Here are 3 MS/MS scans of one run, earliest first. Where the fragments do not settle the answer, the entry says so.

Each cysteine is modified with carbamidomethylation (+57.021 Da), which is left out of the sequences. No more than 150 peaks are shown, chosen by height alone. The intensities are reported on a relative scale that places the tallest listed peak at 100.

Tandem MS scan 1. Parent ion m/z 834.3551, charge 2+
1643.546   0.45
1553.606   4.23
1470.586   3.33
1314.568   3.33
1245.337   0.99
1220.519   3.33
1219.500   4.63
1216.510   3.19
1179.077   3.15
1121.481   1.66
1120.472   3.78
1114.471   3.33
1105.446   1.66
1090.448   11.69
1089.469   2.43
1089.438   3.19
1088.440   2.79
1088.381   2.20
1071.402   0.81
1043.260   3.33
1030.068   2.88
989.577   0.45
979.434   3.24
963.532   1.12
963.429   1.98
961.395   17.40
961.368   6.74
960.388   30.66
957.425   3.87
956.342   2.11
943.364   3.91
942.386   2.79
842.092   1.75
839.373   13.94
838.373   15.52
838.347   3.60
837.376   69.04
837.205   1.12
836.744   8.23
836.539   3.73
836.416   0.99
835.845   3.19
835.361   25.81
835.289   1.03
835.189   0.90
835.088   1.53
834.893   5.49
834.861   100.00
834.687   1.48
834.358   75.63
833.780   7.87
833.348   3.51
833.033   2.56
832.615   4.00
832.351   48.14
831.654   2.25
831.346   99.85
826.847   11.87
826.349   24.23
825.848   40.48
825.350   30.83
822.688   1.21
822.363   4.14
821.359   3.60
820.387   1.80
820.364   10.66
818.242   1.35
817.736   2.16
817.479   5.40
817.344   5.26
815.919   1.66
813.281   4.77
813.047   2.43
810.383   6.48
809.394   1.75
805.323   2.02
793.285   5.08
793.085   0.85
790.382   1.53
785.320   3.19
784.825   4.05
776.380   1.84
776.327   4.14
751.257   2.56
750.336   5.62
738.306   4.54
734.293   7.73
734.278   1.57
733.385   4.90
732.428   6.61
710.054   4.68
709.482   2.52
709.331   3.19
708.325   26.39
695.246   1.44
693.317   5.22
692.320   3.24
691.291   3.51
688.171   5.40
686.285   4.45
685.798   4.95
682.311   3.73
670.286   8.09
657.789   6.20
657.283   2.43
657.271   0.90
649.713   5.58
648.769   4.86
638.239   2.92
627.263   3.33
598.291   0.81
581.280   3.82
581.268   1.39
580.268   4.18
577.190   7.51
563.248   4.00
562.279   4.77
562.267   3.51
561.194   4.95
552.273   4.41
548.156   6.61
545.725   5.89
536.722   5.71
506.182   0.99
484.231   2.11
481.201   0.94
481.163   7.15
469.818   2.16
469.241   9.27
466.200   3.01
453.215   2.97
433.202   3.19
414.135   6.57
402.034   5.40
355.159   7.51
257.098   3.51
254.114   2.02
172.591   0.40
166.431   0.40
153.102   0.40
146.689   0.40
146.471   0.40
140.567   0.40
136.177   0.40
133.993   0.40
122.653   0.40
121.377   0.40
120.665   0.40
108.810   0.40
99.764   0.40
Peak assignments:
| m/z | ion |
|---|---|
| 433.20 | y3 |
| 734.29 | y6 |
| 831.35 | y7 |
| 960.39 | y8 |
| 1088.44 | y9 |
| 1216.51 | y10 |
| 657.28 | y11++ |
| 685.80 | y12++ |
| 355.16 | b4 |
| 580.27 | b6 |
| 708.33 | b7 |
| 837.38 | b8 |
| 1120.47 | b11 |
| 942.39 | y8-H2O |
| 943.36 | y8-NH3 |
| 1071.40 | y9-NH3 |
| 648.77 | y11-NH3++ |
| 562.27 | b6-H2O |
| 563.25 | b6-NH3 |
| 691.29 | b7-NH3 |
| 552.27 | a6 |
| 825.35 | prec-H2O++ |
| 825.85 | prec-NH3++ |
| 834.36 | prec++ |
| 581.27 | b6 iso1 |
| 709.33 | b7 iso1 |
| 826.35 | prec-NH3++ iso1 |
| 826.85 | prec-NH3++ iso2 |
| 832.35 | y7 iso1 |
| 833.35 | y7 iso2 |
| 834.86 | prec++ iso1 |
| 838.37 | b8 iso1 |
| 839.37 | b8 iso2 |
| 961.40 | y8 iso1 |
| 1089.44 | y9 iso1 |
| 1121.48 | b11 iso1 |
Call: (+26)-VGDGPQQEPGEDEER [possible]

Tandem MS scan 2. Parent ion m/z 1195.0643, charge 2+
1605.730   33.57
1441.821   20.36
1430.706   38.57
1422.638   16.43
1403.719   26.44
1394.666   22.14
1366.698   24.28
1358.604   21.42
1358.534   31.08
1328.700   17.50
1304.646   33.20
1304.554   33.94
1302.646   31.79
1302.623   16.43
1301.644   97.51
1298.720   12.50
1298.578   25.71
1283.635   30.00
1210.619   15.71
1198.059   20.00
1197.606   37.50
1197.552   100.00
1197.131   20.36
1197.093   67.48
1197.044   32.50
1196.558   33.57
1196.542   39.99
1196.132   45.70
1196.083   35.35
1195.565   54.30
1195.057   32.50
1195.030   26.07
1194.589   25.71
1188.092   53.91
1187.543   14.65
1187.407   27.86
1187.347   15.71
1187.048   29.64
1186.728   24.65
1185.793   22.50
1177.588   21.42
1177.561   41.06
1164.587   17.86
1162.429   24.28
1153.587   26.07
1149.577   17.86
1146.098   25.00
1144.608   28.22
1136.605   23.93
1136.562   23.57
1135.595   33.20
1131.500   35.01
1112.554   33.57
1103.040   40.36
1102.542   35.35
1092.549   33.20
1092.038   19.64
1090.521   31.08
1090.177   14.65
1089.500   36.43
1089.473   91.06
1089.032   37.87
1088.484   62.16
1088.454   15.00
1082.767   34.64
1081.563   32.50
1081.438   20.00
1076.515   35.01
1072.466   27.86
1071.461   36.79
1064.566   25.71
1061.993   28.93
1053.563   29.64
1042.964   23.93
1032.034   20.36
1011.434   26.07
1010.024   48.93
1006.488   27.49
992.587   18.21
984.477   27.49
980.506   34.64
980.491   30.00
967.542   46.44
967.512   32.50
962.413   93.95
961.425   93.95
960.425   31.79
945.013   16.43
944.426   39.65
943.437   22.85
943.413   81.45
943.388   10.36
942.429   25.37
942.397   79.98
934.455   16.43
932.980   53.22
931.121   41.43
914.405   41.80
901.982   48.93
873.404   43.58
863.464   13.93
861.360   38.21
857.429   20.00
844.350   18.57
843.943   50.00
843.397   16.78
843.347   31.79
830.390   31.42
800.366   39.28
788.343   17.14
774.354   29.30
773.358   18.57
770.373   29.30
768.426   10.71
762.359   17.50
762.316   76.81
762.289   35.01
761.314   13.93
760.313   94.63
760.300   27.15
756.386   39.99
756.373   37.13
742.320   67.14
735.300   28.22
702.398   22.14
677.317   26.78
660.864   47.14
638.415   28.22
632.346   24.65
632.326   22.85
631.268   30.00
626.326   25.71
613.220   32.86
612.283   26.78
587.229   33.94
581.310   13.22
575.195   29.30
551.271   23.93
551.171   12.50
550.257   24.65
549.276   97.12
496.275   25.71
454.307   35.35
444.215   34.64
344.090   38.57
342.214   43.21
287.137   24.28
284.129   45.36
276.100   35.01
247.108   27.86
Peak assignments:
| m/z | ion |
|---|---|
| 549.28 | y6 |
| 677.32 | y7 |
| 1301.64 | y13 |
| 287.14 | b4 |
| 631.27 | b7 |
| 760.31 | b8 |
| 861.36 | b9 |
| 960.43 | b10 |
| 1088.48 | b11 |
| 1283.64 | y13-H2O |
| 843.35 | b9-H2O |
| 942.43 | b10-H2O |
| 943.41 | b10-NH3 |
| 1071.46 | b11-NH3 |
| 761.31 | b8 iso1 |
| 844.35 | b9-H2O iso1 |
| 943.44 | b10-H2O iso1 |
| 1072.47 | b11-NH3 iso1 |
| 1302.65 | y13 iso1 |
Call: GAASEQSETVQPGDEILQLGGTAM [probable]
Calculated monoisotopic mass: 2388.1115 Da
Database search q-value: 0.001
Peptide ends: one end was not made by the enzyme

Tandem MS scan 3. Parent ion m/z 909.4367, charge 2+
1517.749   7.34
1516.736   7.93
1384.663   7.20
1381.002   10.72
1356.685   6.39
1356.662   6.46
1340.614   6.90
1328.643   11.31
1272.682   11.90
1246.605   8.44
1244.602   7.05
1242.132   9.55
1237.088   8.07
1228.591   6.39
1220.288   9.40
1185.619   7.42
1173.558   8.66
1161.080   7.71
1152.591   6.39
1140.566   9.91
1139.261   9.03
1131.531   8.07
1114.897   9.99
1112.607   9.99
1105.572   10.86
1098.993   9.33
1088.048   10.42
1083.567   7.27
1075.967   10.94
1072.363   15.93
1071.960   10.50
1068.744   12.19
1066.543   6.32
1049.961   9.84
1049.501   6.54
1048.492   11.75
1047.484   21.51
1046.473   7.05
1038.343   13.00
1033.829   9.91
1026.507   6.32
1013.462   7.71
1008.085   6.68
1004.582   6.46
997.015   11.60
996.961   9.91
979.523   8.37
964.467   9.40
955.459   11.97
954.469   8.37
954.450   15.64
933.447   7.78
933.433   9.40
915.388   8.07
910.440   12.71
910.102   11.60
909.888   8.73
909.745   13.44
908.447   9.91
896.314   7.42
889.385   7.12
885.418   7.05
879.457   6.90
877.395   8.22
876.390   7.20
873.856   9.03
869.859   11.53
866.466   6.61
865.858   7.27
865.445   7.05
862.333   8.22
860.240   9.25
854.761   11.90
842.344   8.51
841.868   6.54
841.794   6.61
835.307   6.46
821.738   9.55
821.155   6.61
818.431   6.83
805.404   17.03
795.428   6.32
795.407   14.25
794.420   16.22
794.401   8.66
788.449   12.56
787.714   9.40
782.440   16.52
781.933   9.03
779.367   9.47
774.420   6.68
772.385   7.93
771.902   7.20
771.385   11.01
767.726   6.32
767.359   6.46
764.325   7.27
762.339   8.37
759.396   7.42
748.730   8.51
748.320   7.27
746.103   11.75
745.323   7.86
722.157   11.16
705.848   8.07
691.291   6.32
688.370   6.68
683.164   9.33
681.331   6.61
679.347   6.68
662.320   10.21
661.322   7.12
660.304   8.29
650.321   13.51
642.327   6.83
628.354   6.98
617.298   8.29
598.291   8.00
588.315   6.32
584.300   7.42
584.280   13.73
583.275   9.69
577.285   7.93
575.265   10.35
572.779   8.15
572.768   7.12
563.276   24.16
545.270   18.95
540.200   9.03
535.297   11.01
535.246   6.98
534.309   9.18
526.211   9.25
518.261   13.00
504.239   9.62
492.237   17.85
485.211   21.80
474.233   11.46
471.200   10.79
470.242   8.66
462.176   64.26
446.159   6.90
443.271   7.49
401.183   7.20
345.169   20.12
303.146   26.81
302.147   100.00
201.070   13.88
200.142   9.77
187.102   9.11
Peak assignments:
| m/z | ion |
|---|---|
| 302.15 | y2 |
| 462.18 | y3 |
| 575.27 | y4 |
| 771.39 | y6 |
| 885.42 | y7 |
| 345.17 | b4 |
| 492.24 | b5 |
| 563.28 | b6 |
| 933.45 | b9 |
| 1047.48 | b10 |
| 1356.69 | b13 |
| 1516.74 | b14 |
| 474.23 | b5-H2O |
| 545.27 | b6-H2O |
| 642.33 | b7-H2O |
| 470.24 | int(PVLC) |
| 471.20 | int(CNPV) |
| 485.21 | int(PICN) |
| 681.33 | int(PICNPV) |
| 772.39 | y6 iso1 |
| 1048.49 | b10 iso1 |
| 1049.50 | b10 iso2 |
| 1517.75 | b14 iso1 |
Call: SVSAFAPICNPVLCPW [probable]
Calculated monoisotopic mass: 1816.8640 Da
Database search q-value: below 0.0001
Peptide ends: one end was not made by the enzyme

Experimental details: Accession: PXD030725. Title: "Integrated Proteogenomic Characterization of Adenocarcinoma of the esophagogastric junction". The sample was sourced from Homo sapiens. Sample conditions: material: esophagogastric junction tissue. Proteins were subjected to digestion with trypsin. These spectra were measured on autoflex.